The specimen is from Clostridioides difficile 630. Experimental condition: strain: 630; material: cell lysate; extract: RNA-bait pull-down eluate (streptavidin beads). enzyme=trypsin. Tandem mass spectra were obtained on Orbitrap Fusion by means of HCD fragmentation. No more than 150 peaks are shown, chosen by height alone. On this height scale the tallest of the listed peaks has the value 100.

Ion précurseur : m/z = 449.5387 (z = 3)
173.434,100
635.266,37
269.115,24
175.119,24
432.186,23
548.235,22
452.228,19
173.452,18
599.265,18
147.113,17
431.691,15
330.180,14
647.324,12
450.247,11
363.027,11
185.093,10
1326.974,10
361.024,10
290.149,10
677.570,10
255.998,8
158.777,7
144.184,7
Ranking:
* THGVGM(ox)ISEEDR - 99%
PTMs: oxidation on M6; Mass error: +0.8 ppm; Bond coverage: 6 of 11; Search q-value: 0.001; Protein match: Methionine aminopeptidase (map1, Q18CI4); Location: 109-120; Organism: Clostridioides difficile; Stretches of unproven order: T1-G5
Assignments: 175.119 is y1, 290.149 is y2, 452.228 is b5, 548.235 is y4, 599.265 is b6, 635.266 is y5